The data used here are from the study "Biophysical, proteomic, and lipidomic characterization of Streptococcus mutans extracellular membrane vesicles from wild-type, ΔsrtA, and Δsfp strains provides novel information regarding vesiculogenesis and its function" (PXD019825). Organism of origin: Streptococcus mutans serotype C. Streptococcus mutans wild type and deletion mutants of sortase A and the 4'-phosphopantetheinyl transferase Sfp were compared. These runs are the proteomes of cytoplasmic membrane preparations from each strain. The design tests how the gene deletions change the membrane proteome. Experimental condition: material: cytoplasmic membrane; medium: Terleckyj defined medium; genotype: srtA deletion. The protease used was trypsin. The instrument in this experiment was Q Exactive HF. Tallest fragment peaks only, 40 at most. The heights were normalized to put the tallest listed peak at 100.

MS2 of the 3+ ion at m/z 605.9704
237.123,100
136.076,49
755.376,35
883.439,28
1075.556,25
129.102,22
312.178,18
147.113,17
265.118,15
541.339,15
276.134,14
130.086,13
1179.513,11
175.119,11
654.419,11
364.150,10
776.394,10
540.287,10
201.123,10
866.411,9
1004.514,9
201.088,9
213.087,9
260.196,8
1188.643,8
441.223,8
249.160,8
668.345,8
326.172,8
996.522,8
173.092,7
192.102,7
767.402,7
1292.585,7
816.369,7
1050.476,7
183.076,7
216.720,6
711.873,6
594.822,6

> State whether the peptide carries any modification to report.
No modification to report.

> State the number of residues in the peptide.
Length: 15 residues.

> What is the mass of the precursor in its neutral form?
The calculation (m/z − 1.00728) × 3 returns 1814.889 Da.

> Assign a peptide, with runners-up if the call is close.
TYEAYIAMNRDDLLK
Probability: 99%

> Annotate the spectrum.
129.102 y1-H2O, 130.086 y1-NH3, 136.076 immonium Y, 147.113 y1, 173.092 EA-CO internal, 183.076 EA-H2O internal, 201.088 EA internal, 237.123 a2, 260.196 y2, 265.118 b2, 364.150 YEA internal, 594.822 y10++, 711.873 y12++, 776.394 y13++, 1004.514 y8, 1075.556 y9, 1188.643 y10

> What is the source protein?
bis(5'-nucleosyl)-tetraphosphatase (symmetrical) (yqeK, A0AAX1K272), residues 2 to 16.